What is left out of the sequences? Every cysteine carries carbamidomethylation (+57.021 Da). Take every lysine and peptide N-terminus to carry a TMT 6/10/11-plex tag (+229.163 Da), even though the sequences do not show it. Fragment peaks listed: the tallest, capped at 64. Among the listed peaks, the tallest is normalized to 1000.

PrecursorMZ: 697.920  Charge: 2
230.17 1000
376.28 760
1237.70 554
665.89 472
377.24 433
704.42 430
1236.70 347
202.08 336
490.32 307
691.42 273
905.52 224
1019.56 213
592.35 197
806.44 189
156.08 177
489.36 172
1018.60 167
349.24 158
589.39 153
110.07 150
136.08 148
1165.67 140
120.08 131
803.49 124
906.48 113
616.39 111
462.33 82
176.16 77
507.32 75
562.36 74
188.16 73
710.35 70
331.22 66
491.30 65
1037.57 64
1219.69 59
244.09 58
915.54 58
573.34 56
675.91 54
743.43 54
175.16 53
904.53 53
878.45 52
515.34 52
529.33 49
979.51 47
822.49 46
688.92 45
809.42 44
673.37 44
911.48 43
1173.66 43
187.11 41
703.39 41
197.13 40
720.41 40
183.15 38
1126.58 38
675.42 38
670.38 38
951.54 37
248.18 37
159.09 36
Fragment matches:
376.28	y1 +K
489.36	y2 +L
675.42	y4 +AD
822.49	y5 +F
951.54	y6 +E
331.22	b1 +T
573.34	b3 +LE
720.41	b4 +F
906.48	b6 +AD
1019.56	b7 +L
688.92	prec-H2O++
120.08	imm. F
230.17	cleaved tag
Best candidate: TLEFADLK, confident
Molecular formula: C59[13C]8H109N11[15N]2O18
Monoisotopic mass: 1393.8223 Da
Matched intensity: 29%
Backbone bonds with an ion: 6 of 7
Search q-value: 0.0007
Order taken from the database: A5-D6

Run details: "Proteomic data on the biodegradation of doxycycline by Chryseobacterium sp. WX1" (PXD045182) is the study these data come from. The sample was prepared from Chryseobacterium sp. P567. Sample details: strain: WX1; material: cells; time: 24 h; medium: doxycycline degradation medium. The proteins were cleaved with trypsin. The spectra come from Orbitrap Exploris 480, and fragmentation was by HCD.